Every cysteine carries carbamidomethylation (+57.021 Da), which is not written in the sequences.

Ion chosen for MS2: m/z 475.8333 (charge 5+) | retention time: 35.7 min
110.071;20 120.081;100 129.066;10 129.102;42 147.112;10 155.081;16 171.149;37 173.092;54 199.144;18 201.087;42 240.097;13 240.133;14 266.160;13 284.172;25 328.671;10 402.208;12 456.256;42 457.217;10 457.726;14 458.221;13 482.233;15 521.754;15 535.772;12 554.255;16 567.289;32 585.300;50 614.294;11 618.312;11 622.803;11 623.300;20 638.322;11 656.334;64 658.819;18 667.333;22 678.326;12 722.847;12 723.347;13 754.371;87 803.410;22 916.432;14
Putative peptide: AEEKTEDLKNSAQQFAETAHK
Reliability: 99%
Modifications: none
Monoisotopic mass: 2374.1401 Da
Error: -4.2 ppm
Share of listed intensity explained: 71%
From protein: Syntaxin-binding protein 6 (STXBP6, Q8NFX7)
Organism: Homo sapiens
Explained peaks:
110.071;20(Imm-H) 120.081;100(Imm-F) 129.066;10(unknown) 129.102;42(y1-H2O) 147.112;10(y1) 155.081;16(unknown) 171.149;37(unknown) 173.092;54(a2) 199.144;18(unknown) 201.087;42(b2) 240.097;13(unknown) 240.133;14(unknown) 266.160;13(y2-H2O) 284.172;25(y2) 328.671;10(y6 2+) 402.208;12(y7 2+) 456.256;42(y4) 457.217;10(unknown) 457.726;14(y8-NH3 2+) 458.221;13(b4) 482.233;15(b13 3+) 521.754;15(y9-NH3 2+) 535.772;12(unknown) 554.255;16(unknown) 567.289;32(y5-H2O) 585.300;50(y5) 614.294;11(b11-H2O 2+) 618.312;11(unknown) 622.803;11(unknown) 623.300;20(b11 2+) 638.322;11(y6-H2O) 656.334;64(y6) 658.819;18(b12 2+) 667.333;22(unknown) 678.326;12(unknown) 722.847;12(b13 2+) 723.347;13(b13 2+ 13C) 754.371;87(unknown) 803.410;22(y7) 916.432;14(b8)

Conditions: Material from Homo sapiens was analysed. The protease here was trypsin. The peptide ions were fragmented by HCD.